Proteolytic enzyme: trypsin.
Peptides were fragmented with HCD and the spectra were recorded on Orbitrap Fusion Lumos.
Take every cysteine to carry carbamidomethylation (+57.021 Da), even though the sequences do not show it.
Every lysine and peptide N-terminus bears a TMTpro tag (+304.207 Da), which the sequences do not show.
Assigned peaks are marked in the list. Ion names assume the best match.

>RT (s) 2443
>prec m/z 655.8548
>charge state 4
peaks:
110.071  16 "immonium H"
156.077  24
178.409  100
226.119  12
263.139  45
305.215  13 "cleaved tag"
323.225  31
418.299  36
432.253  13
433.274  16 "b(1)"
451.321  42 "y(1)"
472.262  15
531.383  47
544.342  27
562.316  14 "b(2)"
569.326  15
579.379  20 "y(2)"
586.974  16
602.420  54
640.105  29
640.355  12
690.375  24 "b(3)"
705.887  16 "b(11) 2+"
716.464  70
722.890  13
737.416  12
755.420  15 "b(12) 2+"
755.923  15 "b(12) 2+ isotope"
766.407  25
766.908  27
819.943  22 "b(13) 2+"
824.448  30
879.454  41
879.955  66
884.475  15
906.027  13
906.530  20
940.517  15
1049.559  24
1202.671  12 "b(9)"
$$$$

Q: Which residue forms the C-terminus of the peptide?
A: K, lysine.

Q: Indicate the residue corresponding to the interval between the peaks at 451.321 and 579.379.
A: A difference of 128.058 is observed; it matches glutamine (Q), residue mass 128.059.

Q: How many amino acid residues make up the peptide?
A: Residue count: 18.

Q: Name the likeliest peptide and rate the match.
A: QEQVTAAVAHAVEQQM[+15.9949]QK - 99%

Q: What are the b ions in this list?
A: b1, b2, b3, b9, b11, b12 and b13.

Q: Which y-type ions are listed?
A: y1 and y2.

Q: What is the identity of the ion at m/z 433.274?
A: m/z 433.274 = b(1); the first residue (Q), charge 1+.

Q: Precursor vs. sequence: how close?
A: Calculated m/z: 655.8557; error: -1.3 ppm.